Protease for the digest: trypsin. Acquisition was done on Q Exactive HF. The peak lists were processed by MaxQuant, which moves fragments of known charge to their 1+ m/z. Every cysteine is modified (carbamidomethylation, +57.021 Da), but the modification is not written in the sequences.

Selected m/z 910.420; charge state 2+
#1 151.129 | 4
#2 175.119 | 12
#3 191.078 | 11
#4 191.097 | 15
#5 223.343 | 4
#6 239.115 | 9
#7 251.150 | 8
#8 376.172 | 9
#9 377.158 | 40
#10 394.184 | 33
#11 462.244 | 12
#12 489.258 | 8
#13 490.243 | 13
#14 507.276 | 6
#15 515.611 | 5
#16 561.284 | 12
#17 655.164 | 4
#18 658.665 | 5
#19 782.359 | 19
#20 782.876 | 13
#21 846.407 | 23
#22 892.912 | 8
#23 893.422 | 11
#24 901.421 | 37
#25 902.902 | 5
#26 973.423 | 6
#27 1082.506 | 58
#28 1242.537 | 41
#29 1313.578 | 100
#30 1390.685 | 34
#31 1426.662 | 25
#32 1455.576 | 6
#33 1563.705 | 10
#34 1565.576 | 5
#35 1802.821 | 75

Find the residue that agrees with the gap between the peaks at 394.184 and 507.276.
The residue matching the gap of 113.092 is leucine or isoleucine (L/I), residue mass 113.084.

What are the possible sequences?
QQHIACPSCGTYNKR
Estimated confidence: almost certain, 99%
Close rivals: none close

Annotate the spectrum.
- 175.119: y1+
- 239.115: b2-H2O+
- 251.150: internal HI
- 376.172: b3-H2O+
- 377.158: b3-NH3+
- 394.184: b3+
- 489.258: b4-H2O+
- 490.243: b4-NH3+
- 507.276: b4+
- 561.284: b5-NH3+
- 782.359: y13++
- 901.421: parent-H2O++
- 1082.506: y9+
- 1242.537: y10+
- 1313.578: y11+
- 1426.662: y12+
- 1563.705: y13+

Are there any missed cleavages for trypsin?
Uncut after K14; total 1.

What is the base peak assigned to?
You are looking at y11+ at m/z 1313.578, which corresponds to the last 11 residues (ACPSCGTYNKR), charge 1+.

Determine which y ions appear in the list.
y1, y9, y10, y11, y12 and y13.